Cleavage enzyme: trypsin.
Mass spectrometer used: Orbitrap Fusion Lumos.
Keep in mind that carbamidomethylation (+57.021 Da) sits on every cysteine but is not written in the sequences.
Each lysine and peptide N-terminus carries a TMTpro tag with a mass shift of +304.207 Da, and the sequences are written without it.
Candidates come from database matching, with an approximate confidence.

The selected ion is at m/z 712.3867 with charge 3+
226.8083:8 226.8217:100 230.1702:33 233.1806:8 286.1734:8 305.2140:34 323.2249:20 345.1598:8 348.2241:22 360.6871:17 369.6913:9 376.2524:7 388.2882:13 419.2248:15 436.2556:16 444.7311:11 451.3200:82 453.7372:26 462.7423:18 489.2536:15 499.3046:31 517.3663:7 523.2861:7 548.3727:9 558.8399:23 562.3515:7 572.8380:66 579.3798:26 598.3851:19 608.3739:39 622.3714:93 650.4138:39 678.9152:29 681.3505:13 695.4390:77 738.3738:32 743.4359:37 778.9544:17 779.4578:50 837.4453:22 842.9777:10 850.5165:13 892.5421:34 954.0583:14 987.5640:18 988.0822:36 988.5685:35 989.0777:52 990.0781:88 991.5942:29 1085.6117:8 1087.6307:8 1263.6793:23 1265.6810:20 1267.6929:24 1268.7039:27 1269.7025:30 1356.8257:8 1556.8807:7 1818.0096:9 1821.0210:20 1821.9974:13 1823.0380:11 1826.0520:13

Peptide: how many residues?
Its length is 15 residues.

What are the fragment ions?
451.3200 (y1), 598.3851 (y2), 695.4390 (y3), 348.2241 (y3++), 376.2524 (b1), 523.2861 (b2), 681.3505 (b4), 738.3738 (b5), 837.4453 (b6), 779.4578 (y4-NH3), 305.2140 (whole tag)

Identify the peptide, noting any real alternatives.
AM[Oxidation]ASGVSACLATPFK
ID confidence: very strong, 99%
Other candidates: -

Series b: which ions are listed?
b1, b2, b4, b5 and b6.